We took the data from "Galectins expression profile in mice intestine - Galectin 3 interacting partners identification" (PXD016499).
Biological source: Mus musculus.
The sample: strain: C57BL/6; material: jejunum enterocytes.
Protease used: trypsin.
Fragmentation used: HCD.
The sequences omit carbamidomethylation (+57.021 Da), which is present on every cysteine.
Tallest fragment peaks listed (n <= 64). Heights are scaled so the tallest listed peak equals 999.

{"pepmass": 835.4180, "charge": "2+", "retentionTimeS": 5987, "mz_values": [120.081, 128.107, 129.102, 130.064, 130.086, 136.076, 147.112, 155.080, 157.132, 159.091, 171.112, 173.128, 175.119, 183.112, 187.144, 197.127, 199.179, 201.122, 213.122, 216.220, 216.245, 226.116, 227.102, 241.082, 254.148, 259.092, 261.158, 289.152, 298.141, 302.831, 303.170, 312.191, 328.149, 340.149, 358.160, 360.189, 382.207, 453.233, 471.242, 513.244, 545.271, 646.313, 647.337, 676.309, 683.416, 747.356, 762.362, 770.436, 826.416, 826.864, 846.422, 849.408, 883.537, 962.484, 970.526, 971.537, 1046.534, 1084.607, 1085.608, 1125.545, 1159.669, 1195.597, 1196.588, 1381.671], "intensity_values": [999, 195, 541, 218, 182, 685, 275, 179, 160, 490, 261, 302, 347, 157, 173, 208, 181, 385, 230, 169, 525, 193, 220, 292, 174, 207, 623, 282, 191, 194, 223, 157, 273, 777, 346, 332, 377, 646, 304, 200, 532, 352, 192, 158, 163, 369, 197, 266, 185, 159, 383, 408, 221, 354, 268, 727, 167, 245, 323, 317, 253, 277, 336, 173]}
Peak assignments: [(147.112, "y1"), (849.408, "y8"), (962.484, "y9"), (1125.545, "y10"), (1196.588, "y11"), (1381.671, "y13"), (289.152, "b2"), (360.189, "b3"), (545.271, "b5"), (129.102, "y1-H2O"), (130.086, "y1-NH3"), (261.158, "a2"), (826.416, "precursor-H2O++"), (120.081, "F immonium"), (136.076, "Y immonium")]
Call: [Acetyl]-VFANAYLSDLGGCIK [85%]
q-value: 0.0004
Protein: Aldehyde dehydrogenase 1A1 (Aldh1a1, P24549)
Protein positions: 114-128
Residues the ladder does not order: V1-F2, S8-I14